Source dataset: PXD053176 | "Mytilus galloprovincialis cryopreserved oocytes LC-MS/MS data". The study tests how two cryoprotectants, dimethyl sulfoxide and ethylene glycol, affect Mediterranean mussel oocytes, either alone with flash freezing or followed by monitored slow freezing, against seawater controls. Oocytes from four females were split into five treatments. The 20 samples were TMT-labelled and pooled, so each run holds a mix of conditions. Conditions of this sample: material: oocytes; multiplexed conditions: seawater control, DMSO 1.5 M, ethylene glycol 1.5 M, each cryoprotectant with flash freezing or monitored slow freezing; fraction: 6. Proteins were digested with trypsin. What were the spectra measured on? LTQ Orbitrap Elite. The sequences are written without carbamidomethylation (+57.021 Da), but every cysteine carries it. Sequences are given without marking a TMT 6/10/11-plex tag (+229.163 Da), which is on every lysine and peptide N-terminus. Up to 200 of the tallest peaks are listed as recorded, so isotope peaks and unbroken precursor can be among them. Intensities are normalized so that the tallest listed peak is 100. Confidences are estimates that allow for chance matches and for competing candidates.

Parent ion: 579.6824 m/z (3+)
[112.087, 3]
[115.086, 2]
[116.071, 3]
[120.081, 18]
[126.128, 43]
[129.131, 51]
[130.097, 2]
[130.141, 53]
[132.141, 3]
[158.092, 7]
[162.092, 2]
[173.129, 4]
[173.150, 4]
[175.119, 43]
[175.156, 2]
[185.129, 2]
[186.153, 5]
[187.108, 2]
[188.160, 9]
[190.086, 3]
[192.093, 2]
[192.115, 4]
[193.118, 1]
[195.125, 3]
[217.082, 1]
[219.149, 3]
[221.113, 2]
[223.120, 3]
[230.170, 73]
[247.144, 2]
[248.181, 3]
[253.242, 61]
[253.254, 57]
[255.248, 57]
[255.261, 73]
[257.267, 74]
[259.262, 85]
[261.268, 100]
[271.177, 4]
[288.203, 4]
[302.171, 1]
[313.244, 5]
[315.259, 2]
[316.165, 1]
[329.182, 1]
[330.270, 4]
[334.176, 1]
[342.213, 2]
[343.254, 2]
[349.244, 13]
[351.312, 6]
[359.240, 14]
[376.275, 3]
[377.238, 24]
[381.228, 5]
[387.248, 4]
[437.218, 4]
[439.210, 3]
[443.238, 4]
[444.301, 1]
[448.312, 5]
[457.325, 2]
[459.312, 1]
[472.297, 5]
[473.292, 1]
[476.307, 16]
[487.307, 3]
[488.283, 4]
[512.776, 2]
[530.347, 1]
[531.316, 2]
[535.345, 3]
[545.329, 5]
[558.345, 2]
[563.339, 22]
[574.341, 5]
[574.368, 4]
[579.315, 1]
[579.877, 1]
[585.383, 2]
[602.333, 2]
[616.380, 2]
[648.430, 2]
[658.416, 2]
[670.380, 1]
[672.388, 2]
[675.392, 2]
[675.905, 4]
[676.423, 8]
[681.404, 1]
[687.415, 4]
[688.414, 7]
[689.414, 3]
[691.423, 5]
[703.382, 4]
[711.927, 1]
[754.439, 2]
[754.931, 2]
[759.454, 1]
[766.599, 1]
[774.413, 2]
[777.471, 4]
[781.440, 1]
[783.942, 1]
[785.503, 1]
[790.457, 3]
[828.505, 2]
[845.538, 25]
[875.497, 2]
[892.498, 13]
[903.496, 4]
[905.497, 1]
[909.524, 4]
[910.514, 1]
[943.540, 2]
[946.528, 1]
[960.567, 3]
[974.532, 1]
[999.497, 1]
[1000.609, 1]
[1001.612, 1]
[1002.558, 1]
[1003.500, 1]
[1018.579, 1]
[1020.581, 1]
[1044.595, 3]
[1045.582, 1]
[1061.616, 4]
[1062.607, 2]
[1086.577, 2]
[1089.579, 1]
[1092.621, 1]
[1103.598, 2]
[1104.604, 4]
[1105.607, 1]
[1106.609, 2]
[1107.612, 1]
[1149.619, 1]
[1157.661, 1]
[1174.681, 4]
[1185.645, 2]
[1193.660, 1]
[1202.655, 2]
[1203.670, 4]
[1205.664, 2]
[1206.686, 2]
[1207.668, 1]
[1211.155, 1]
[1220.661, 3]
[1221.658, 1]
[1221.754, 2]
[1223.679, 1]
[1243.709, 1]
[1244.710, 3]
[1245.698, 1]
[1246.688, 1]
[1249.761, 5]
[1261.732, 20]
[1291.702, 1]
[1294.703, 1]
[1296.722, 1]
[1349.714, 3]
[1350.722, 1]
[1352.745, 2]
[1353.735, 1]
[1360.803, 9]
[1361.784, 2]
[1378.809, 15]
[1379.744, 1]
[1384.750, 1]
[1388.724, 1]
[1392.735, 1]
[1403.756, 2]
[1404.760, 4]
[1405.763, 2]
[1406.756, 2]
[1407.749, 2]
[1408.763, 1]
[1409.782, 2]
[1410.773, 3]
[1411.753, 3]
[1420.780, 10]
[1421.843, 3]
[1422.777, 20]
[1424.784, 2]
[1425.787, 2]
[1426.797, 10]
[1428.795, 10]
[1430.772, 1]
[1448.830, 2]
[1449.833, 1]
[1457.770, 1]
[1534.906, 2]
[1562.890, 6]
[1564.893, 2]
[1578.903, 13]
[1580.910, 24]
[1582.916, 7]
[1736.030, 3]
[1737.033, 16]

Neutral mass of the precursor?
Neutral mass: 1736.025 Da; formula: (m/z − 1.00728) × 3.

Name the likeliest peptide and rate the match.
FVSLTDKEALR (prob. 99%)

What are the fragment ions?
112.087 -> R-NH3 immonium, 120.081 -> F immonium, 126.128 -> reporter, 129.131 -> reporter, 130.141 -> reporter, 158.092 -> y1-NH3+, 175.119 -> y1+, 230.170 -> whole tag, 271.177 -> y2-NH3+, 288.203 -> y2+, 302.171 -> int SLT, 342.213 -> y3-NH3+, 349.244 -> a1+, 359.240 -> y3+, 377.238 -> b1+, 448.312 -> a2+, 476.307 -> b2+, 488.283 -> y4+, 531.316 -> y7++, 535.345 -> a3+, 545.329 -> b3-H2O+, 558.345 -> int KEA, 563.339 -> b3+, 574.341 -> int TDK, 602.333 -> int DKE, 616.380 -> b7-H2O++, 648.430 -> a4+, 658.416 -> b4-H2O+, 672.388 -> y10-NH3++, 676.423 -> b4+, 703.382 -> int TDKE, 759.454 -> b5-H2O+, 777.471 -> b5+, 845.538 -> y5+, 892.498 -> b6+, 943.540 -> y6-NH3+, 960.567 -> y6+, 1044.595 -> y7-NH3+, 1061.616 -> y7+, 1221.754 -> a7+, 1243.709 -> y9-H2O+, 1244.710 -> y9-NH3+, 1249.761 -> b7+, 1261.732 -> y9+, 1360.803 -> y10+, 1378.809 -> b8+, 1737.033 -> precursor+

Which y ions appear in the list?
y1, y2, y3, y4, y5, y6, y7, y9 and y10.

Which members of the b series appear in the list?
b1, b2, b3, b4, b5, b6, b7 and b8.

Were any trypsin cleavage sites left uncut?
Yes, 1: after K7.